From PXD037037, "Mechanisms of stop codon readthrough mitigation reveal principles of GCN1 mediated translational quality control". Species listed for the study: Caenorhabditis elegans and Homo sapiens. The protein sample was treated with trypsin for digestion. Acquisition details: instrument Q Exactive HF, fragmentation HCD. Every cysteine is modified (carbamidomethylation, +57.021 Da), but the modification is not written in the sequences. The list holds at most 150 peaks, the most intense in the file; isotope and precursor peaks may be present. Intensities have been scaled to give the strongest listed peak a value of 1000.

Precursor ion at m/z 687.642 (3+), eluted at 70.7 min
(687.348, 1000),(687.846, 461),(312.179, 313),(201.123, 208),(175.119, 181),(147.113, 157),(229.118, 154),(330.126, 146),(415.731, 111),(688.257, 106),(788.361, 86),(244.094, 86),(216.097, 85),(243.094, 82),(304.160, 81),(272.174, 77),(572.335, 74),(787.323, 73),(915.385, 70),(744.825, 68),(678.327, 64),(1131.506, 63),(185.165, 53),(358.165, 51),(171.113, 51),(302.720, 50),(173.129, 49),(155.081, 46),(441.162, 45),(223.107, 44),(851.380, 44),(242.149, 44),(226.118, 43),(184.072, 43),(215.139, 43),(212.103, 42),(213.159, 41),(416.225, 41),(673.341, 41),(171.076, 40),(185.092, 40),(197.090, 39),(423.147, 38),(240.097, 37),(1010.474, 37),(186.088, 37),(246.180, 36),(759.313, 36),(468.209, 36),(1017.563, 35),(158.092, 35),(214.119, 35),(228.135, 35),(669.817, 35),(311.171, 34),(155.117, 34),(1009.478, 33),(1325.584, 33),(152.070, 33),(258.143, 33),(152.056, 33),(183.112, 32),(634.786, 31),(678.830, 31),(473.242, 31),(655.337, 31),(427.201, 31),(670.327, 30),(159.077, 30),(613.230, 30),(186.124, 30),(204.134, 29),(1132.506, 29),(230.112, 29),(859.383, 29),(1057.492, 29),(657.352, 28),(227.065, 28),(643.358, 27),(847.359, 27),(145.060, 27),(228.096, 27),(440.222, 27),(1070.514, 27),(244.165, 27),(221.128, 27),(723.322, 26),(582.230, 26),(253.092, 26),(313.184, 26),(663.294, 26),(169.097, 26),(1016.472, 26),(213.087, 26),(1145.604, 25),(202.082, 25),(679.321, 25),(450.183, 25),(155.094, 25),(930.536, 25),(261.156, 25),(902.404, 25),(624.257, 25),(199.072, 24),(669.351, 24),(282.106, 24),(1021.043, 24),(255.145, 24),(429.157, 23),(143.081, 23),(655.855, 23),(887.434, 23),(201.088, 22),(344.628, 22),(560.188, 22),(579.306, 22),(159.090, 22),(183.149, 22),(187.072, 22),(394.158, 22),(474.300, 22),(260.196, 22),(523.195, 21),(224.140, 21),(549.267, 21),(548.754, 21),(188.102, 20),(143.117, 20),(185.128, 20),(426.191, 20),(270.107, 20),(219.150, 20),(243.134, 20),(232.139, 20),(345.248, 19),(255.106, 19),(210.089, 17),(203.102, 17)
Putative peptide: GAGSSNVYGHDEVDFVDHR, almost certain
Elemental formula: C87H125N27O32
Explained intensity: 18%
Bonds covered: 13 of 18
Source protein: NFX1-type zinc finger-containing protein 1 homolog (znfx-1, E9P860)
Protein's organism: Caenorhabditis elegans
Observed mass: 2059.904 Da
Order not shown by the fragments: G1-G3, N6-V7, F15-V16
What each peak is: a3 158.092; y1 175.119; b3 186.088; int. AGS 216.097; b4-H2O 255.106; y2 312.179; y2 iso1 313.184; y3 427.201; y10^2 634.786; y5-H2O 655.337; y11^2 663.294; y5 673.341; y12^2 744.825; b15-H2O^2 759.313; y6 788.361; y14^2 851.380; y7 887.434; y8 1016.472; y9 1131.506; y9 iso1 1132.506; y11 1325.584